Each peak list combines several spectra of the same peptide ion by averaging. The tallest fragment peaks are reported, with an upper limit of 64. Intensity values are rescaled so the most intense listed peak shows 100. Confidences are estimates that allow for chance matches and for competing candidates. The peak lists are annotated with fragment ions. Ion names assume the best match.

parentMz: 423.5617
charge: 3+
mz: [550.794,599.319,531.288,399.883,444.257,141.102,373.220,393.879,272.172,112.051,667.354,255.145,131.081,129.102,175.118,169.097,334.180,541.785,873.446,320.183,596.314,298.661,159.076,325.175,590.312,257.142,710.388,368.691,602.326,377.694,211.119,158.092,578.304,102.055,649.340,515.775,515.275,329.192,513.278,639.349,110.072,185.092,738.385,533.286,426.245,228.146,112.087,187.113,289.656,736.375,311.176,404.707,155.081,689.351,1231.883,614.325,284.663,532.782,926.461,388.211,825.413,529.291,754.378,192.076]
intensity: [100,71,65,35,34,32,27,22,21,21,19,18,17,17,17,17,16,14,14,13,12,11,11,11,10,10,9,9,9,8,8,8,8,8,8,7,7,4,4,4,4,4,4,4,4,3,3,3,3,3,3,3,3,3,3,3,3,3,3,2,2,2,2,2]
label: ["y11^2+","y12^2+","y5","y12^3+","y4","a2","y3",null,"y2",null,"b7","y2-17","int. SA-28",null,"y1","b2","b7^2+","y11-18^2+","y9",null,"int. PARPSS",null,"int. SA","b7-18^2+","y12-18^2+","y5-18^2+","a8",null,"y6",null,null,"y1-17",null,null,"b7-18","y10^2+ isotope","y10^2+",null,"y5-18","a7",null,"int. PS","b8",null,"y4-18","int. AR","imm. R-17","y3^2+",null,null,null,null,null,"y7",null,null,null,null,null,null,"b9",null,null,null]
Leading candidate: APARPSSASATPR (prob. 99%)
Molecular formula: C52H89N19O18 | Cleavages seen: 11 of 12 | Protein's organism: Mus musculus | Stretches of unproven order: P5-S6

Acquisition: The biological source of the sample is Mus musculus. Ion dissociation was performed by HCD.